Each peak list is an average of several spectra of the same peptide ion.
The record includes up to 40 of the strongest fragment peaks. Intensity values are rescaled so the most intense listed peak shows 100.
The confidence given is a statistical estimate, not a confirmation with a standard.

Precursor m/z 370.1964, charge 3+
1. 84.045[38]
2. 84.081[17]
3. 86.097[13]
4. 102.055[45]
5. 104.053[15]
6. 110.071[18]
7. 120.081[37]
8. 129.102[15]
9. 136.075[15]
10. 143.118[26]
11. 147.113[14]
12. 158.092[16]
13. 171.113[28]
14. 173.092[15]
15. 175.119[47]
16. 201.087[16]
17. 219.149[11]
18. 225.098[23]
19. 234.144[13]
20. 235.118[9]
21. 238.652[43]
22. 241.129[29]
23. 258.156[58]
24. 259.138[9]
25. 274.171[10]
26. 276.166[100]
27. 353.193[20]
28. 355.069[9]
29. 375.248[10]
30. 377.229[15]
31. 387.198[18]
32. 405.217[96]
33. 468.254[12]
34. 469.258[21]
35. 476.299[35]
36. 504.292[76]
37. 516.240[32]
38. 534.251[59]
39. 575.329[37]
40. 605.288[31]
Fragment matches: [(84.05, "immonium E-H2O"), (102.06, "immonium E"), (120.08, "immonium F"), (143.12, "int. VA-CO"), (158.09, "y1-NH3+"), (171.11, "int. VA"), (173.09, "int. AE-CO"), (175.12, "y1+"), (201.09, "int. AE"), (241.13, "b2-NH3+"), (258.16, "b2+"), (259.14, "y2-NH3+"), (276.17, "y2+"), (377.23, "a3+"), (387.20, "y3-H2O+"), (476.30, "a4+"), (504.29, "b4+"), (516.24, "y4-H2O+"), (534.25, "y4+"), (575.33, "b5+"), (605.29, "y5+")]
Candidate peptides:
1. TRFVAEETR, high
Modifications: none; Molecular formula: C47H77N15O16; Cleavages seen: 5 of 8; Residues the ladder does not order: T1-R2, F3-V4

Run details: Organism: Escherichia coli. These are HCD spectra.